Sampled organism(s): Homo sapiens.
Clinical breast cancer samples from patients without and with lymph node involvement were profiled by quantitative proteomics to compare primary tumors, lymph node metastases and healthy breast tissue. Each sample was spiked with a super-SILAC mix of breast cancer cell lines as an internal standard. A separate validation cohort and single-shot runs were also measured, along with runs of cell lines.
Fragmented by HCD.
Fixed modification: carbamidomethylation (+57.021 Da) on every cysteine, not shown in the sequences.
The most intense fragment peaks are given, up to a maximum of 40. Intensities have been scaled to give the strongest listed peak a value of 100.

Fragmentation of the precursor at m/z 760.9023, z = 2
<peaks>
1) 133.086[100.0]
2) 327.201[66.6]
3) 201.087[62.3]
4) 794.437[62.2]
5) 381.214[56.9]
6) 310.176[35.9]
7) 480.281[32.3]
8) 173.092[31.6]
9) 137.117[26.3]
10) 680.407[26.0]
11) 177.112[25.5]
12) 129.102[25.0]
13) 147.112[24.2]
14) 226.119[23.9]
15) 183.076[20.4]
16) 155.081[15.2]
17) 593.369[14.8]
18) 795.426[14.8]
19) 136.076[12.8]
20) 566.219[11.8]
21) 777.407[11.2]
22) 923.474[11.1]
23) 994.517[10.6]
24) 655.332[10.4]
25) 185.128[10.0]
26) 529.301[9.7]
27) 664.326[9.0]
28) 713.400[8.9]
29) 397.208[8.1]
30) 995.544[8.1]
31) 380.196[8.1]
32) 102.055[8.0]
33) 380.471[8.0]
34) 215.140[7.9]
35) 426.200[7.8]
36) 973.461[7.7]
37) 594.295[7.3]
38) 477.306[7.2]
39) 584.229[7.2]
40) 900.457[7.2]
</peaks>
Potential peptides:
1. (+42.01)-RKEAAENSLVAYK (prob. 90%)
Chemical formula: C66H109N19O22; Monoisotopic mass: 1519.7995 Da; Mass error: -6.2 ppm; Bond coverage: 9 of 12; Neutral mass: 1519.790 Da
Marked peaks: 147.112 y1, 310.176 y2, 381.214 y3, 480.281 y4, 593.369 y5, 680.407 y6, 794.437 y7, 923.474 y8, 994.517 y9, 129.102 y1-H2O, 777.407 y7-NH3, 102.055 imm. E, 136.076 imm. Y